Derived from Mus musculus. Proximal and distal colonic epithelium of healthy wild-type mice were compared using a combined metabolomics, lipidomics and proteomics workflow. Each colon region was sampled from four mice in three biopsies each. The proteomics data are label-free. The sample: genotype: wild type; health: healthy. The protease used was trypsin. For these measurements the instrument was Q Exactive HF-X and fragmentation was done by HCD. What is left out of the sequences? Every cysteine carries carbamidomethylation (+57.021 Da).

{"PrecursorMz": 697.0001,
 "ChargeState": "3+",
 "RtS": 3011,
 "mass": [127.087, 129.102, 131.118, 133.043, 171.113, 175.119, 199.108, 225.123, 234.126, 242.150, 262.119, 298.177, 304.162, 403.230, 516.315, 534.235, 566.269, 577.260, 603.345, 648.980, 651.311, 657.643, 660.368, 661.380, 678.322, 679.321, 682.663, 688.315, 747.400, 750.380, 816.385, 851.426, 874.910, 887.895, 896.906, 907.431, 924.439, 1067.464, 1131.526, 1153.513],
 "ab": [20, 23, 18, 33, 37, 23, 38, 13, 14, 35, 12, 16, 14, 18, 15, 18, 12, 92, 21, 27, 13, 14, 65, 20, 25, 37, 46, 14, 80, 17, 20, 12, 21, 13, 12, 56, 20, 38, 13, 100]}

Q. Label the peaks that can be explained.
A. immonium C(cam) (133.043); a2 (171.113); y1 (175.119); b2 (199.108); b3 (298.177); y2 (304.162); y3 (403.230); y4 (516.315); y9++ (534.235); y5 (603.345); b6 (651.311); y6 (660.368); y7 (747.400); b7 (750.380); b8 (851.426); y15-NH3++ (887.895); y8 (907.431); y9 (1067.464)

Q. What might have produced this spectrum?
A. TPVSEHVTK(carb)CCSGSLVER
Reliability: 0.90

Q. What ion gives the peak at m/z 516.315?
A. m/z 516.315 = y4; the last 4 residues (LVER), charge 1+.

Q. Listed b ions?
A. b2, b3, b6, b7 and b8.